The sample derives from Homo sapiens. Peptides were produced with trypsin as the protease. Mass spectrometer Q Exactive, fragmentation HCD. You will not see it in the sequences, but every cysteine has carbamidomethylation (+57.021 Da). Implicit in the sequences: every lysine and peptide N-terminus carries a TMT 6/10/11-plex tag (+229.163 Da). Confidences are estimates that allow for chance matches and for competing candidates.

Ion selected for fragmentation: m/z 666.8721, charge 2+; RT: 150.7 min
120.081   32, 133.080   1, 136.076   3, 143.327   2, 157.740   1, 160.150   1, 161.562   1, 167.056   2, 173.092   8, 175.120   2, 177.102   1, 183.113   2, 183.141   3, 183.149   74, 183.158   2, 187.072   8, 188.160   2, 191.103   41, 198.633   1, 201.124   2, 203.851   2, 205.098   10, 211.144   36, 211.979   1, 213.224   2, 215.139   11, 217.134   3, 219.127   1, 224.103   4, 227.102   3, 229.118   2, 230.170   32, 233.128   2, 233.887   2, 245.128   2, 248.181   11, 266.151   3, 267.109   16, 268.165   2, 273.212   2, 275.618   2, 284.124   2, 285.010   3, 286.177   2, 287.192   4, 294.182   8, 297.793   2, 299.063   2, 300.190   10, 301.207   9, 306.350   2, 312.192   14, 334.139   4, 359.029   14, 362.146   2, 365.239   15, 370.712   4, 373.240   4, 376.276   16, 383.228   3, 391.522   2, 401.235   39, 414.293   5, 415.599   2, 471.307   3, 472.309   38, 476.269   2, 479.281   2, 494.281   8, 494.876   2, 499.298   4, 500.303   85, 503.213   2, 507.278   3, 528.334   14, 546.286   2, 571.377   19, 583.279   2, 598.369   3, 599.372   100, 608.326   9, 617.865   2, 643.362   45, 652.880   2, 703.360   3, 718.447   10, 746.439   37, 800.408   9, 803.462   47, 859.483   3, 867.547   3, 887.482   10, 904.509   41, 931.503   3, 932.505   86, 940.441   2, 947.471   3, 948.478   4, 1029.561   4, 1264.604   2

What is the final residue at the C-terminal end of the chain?
It is alanine (A).

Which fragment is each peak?
y(2) +TA 191.10 | b(1) +G 287.19 | b(2) +N 401.24 | b(3) +V 500.30 | b(4) +V 599.37 | b(5) +F 746.44 | b(6) +G 803.46 | b(7) +E 932.51 | b(8) +P 1029.56 | y(2)-H2O 173.09 | y(3)-H2O 286.18 | b(2)-H2O 383.23 | a(2) 373.24 | a(3) 472.31 | a(4) 571.38 | a(5) 718.45 | a(7) 904.51 | int. FG-CO 177.10 | int. PI-CO 183.15 | int. GE 187.07 | int. FG 205.10 | int. PI 211.14 | int. IT 215.14 | int. EP 227.10 | int. GEP 284.12 | int. PIT-H2O 294.18 | int. PIT 312.19 | int. FGE 334.14 | immonium F 120.08 | whole tag 230.17

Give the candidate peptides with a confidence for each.
GNVVFGEPITA
How sure: high

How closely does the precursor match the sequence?
Theoretical m/z 666.8717; mass error +0.6 ppm.

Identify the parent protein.
Dihydropyrimidinase-related protein 3 (DPYSL3, Q14195), residues 271 to 281.

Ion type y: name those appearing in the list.
y2.